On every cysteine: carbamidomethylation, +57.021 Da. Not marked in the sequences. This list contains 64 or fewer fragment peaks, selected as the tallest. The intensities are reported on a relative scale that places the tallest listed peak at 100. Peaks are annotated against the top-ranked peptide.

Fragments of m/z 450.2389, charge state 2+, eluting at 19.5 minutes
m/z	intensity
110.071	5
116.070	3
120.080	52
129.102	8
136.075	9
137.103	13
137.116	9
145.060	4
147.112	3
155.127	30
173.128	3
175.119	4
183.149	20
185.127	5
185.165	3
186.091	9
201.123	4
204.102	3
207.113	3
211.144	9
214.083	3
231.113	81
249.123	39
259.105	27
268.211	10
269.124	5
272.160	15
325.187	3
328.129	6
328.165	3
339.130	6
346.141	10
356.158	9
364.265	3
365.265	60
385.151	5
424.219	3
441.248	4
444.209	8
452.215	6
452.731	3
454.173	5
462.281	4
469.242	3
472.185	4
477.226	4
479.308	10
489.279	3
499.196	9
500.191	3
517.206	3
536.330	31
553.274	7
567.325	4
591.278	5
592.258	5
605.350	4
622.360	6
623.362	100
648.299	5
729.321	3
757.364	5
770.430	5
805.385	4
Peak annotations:
623.362 → y6
365.265 → y3
120.080 → imm F
249.123 → a2
536.330 → y5
155.127 → y1
259.105 → b2-H2O
183.149 → internal PI-CO
479.308 → y4
268.211 → y2
346.141 → b3-H2O
211.144 → internal PI
137.116 → y1-H2O
356.158 → internal SGNP
770.430 → y7
269.124 → internal GNP
462.281 → y4-NH3
145.060 → internal SG
605.350 → y6-H2O
325.187 → internal NPI
517.206 → b5-H2O
Possible identities:
- EFSGNPIK[Label:13C(6)15N(2)] (99%)
PTMs: a heavy SILAC label on K8
Theoretical neutral mass: 898.4640 Da
Precursor mass error: -0.8 ppm
Matched intensity: 60%
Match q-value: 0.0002
Precursor neutral mass: 898.463 Da

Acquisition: Sample: Homo sapiens. The protease here was trypsin. These are HCD spectra acquired on Orbitrap Fusion Lumos.